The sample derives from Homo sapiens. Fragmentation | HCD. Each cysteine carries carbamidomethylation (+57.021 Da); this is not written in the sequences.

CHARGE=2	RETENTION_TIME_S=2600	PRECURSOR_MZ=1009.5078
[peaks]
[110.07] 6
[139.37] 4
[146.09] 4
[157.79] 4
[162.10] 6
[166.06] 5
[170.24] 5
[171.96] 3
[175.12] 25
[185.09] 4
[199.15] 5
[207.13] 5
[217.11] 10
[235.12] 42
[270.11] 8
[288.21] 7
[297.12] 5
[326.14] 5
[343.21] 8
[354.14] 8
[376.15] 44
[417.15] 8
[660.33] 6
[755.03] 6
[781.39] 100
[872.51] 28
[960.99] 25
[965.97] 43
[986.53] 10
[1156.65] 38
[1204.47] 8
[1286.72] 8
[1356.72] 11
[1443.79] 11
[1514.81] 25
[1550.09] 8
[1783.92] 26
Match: PHGPDASAEGLNPYGLVAPR 0.90
Modifications: none
Elemental formula: C89H136N26O28
Calculated monoisotopic mass: 2017.0017 Da
Precursor error: -0.3 ppm
Share of listed intensity explained: 46%
Backbone bonds with an ion: 9 of 19
From protein: Fermitin family homolog 3 (FERMT3, Q86UX7)
Residues: 491-510
Stretches of unproven order: G3-D5, A6-S7, A8-E9, G10-L11, P13-V17, A18-P19
Assigned peaks: 175.12 [y1], 343.21 [y3], 872.51 [y8], 986.53 [y9], 1156.65 [y11], 1356.72 [y13], 1514.81 [y15], 1783.92 [y18], 960.99 [y19^2], 235.12 [b2], 217.11 [b2-H2O], 207.13 [a2], 270.11 [int(GPD)], 110.07 [immonium H]